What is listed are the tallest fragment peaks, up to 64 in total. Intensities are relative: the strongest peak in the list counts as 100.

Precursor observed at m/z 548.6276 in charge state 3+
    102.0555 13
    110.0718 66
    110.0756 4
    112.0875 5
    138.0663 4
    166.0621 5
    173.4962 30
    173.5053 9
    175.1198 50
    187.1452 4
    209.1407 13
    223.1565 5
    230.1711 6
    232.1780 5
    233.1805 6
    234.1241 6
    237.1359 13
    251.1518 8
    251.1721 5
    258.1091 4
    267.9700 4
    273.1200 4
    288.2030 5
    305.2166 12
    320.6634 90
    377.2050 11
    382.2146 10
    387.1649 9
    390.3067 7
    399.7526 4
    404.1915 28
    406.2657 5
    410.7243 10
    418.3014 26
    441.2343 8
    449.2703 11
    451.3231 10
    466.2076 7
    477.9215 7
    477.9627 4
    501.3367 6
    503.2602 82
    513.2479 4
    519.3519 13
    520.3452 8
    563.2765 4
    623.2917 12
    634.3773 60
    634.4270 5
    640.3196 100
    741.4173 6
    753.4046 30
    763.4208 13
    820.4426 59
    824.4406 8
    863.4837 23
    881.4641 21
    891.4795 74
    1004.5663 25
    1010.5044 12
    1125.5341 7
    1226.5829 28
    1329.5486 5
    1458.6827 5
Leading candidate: (tmtpro)-LTDEGAIHVNDR
ID confidence: 0.99
Calculated mass: 1642.8599 Da
Precursor error: +0.6 ppm
Share of listed intensity explained: 84%
Bond coverage: 10 of 11
Protein: SEC24 homolog B, COPII coat complex component (Sec24b, Q80ZX0)
Protein positions: 1110-1121
Species: Mus musculus
Fragment annotation: 102.0555 (E immonium); 110.0718 (H immonium); 112.0875 (R-NH3 immonium); 175.1198 (y1); 209.1407 (internal HV-CO); 223.1565 (internal IH-CO); 237.1359 (internal HV); 251.1518 (internal IH); 258.1091 (internal EGA); 273.1200 (y2-NH3); 305.2166 (intact tag); 320.6634 (y5²⁺); 377.2050 (y6²⁺); 387.1649 (y3-NH3); 390.3067 (a1); 404.1915 (y3); 418.3014 (b1); 441.2343 (y8²⁺); 466.2076 (internal HVND); 501.3367 (b2-H2O); 503.2602 (y4); 519.3519 (b2); 563.2765 (y10²⁺); 623.2917 (y5-NH3); 634.3773 (b3); 640.3196 (y5); 753.4046 (y6); 763.4208 (b4); 820.4426 (b5); 824.4406 (y7); 863.4837 (a6); 881.4641 (y8); 891.4795 (b6); 1004.5663 (b7); 1010.5044 (y9); 1125.5341 (y10); 1226.5829 (y11)

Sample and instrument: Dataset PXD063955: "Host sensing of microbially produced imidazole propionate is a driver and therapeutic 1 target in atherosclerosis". The specimen is from Mus musculus. The proteins had been digested by trypsin. Acquisition details: instrument Orbitrap Fusion, fragmentation HCD.